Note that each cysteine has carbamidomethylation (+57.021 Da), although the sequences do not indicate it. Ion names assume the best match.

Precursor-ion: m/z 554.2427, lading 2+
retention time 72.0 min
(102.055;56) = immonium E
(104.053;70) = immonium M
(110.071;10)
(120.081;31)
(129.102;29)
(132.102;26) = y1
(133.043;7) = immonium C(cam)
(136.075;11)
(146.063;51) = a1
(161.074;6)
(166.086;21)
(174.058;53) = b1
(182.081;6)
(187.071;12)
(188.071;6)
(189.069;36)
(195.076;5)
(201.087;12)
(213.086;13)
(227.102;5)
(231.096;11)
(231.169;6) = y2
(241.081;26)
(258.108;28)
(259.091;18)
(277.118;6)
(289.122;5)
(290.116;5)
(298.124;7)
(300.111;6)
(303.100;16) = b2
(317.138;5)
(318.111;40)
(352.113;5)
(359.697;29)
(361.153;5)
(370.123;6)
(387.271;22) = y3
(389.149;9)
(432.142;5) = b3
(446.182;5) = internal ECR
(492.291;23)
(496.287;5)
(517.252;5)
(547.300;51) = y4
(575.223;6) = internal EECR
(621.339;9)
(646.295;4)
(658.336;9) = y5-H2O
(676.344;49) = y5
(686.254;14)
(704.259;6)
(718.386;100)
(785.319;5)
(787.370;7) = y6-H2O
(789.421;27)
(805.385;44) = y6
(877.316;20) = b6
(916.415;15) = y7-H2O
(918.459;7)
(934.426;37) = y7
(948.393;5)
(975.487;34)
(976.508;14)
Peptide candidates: {"(ac)-MEEECRVL": 0.99}
Mods: acetylation on the N-terminus | Formula: C44H74N12O17S2 | Theoretical neutral mass: 1106.4736 Da | Mass error: -2.5 ppm | Matched intensity: 45%
Probable second peptide in the scan: MGEAPELRGF (2+), giving y1 166.086, b2 189.069, b3 318.111, b4 389.149, y4 492.291, y6 718.386, y7 789.421, y8 918.459, y9 975.487

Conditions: The origin of the sample is Homo sapiens. Conditions of this sample: material: prefrontal cortex, sarkosyl-insoluble filament extract; clinical group: FTLD-TDP type C; extract: sarkosyl-insoluble, chymotrypsin digest; fraction: 1. Proteolytic enzyme: chymotrypsin. Instrument: Q Exactive Plus (fragmentation by HCD).